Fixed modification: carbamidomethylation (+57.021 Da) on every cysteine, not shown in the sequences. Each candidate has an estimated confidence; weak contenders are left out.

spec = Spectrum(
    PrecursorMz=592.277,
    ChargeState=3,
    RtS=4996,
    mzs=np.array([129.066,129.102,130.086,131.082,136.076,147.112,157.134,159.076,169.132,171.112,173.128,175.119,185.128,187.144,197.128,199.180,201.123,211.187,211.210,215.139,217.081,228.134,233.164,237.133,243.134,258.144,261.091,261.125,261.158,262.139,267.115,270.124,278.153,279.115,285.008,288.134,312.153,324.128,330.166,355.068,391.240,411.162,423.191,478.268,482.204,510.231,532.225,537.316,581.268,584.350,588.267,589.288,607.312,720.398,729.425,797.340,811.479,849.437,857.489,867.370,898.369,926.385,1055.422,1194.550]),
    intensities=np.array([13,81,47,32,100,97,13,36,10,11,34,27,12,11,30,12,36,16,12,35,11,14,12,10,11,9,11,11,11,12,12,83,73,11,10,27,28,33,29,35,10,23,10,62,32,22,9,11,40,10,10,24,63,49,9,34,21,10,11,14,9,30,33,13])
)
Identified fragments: [(129.102, "y1-H2O"), (130.086, "y1-NH3"), (131.082, "a2"), (147.112, "y1"), (159.076, "b2"), (173.128, "internal VT-CO"), (201.123, "internal VT"), (215.139, "internal EI-CO"), (217.081, "internal TD"), (237.133, "internal HV"), (243.134, "internal EI"), (261.125, "y2-NH3"), (278.153, "y2"), (312.153, "internal IES-H2O"), (324.128, "internal GEH"), (330.166, "internal IES"), (391.240, "y3"), (411.162, "internal SGEH"), (478.268, "y4"), (482.204, "b5"), (581.268, "b6"), (607.312, "y5"), (720.398, "y6"), (797.340, "b8"), (849.437, "y7"), (926.385, "b9"), (1055.422, "b10"), (1194.550, "y10")]
Proposed peptide: ASGEHVTDEEIESLMK
Probability correct: 99%
PTMs: none | Calculated mass: 1773.8091 Da | Bonds covered: 11 of 15 | Order not shown by the fragments: A1-S2, G3-H5, T7-D8

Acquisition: Sample conditions: organism: human gut metagenome; material: feces. Protease: trypsin. MS instrument: Q Exactive HF.